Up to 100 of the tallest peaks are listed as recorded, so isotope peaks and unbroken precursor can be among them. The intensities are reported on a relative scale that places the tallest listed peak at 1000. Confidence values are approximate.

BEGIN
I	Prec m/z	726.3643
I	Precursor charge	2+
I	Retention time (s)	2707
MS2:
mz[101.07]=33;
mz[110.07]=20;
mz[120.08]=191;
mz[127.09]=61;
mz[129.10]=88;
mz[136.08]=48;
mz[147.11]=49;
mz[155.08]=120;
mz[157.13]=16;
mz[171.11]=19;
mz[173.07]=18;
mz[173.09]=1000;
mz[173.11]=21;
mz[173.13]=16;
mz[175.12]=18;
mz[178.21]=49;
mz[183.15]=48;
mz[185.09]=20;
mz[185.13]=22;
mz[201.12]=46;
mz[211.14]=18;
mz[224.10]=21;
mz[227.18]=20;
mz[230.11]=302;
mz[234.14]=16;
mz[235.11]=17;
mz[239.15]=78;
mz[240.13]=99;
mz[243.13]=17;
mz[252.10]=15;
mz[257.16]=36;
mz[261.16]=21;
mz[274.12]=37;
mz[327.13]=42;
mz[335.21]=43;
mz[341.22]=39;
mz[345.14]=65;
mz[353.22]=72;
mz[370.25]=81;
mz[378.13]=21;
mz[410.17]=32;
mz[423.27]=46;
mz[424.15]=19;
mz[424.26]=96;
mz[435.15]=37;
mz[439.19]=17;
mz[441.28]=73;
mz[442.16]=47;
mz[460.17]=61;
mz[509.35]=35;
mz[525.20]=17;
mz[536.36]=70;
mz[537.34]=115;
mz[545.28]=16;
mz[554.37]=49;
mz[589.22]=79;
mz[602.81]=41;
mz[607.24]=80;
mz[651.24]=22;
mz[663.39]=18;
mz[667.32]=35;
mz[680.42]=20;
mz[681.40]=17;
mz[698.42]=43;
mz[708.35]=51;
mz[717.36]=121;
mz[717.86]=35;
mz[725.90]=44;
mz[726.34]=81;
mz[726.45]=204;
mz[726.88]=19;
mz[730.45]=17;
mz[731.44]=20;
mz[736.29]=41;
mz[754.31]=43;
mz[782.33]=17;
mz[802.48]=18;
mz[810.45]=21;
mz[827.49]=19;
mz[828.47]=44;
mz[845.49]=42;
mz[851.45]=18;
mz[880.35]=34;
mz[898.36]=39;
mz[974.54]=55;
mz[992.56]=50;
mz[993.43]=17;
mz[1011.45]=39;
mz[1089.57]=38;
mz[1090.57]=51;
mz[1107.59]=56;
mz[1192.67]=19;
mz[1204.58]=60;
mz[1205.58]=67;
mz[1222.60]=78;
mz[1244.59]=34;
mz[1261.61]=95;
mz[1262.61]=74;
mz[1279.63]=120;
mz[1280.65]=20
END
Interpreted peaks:
173.09	y2
230.11	y3
345.14	y4
460.17	y5
607.24	y6
754.31	y7
898.36	y9
1011.45	y10
257.16	b2
370.25	b3
441.28	b4
554.37	b5
698.42	b7
845.49	b8
992.56	b9
1107.59	b10
1222.60	b11
1279.63	b12
155.08	y2-H2O
327.13	y4-H2O
442.16	y5-H2O
589.22	y6-H2O
736.29	y7-H2O
880.35	y9-H2O
993.43	y10-H2O
239.15	b2-H2O
240.13	b2-NH3
353.22	b3-NH3
423.27	b4-H2O
424.26	b4-NH3
536.36	b5-H2O
537.34	b5-NH3
680.42	b7-H2O
681.40	b7-NH3
828.47	b8-NH3
974.54	b9-H2O
1089.57	b10-H2O
1090.57	b10-NH3
545.28	b10-H2O^2
1204.58	b11-H2O
1205.58	b11-NH3
602.81	b11-H2O^2
1261.61	b12-H2O
101.07	a1
717.36	p-H2O^2
157.13	internal LA-CO
171.11	internal LG
185.13	internal LA
235.11	internal SF
378.13	internal FDD
410.17	internal FFD
435.15	internal FDDG
439.19	internal GSFF
525.20	internal FFDD
120.08	imm(F)
717.86	p-H2O^2 iso1
1262.61	b12-H2O iso1
1280.65	b12 iso1
Call: QKLALGSFFDDGPG [very strong]
Monoisotopic mass: 1450.7092 Da
Precursor mass error: +3.3 ppm
Order not shown by the fragments: Q1-K2, G6-S7, P13-G14

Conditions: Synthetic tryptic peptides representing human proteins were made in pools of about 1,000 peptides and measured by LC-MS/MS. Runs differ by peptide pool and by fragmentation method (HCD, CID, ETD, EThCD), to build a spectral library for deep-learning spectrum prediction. Experimental condition: run type: standard; material: synthetic tryptic peptide pool. Spectra were recorded on Orbitrap Fusion ETD using HCD fragmentation. Source: synthetic peptides.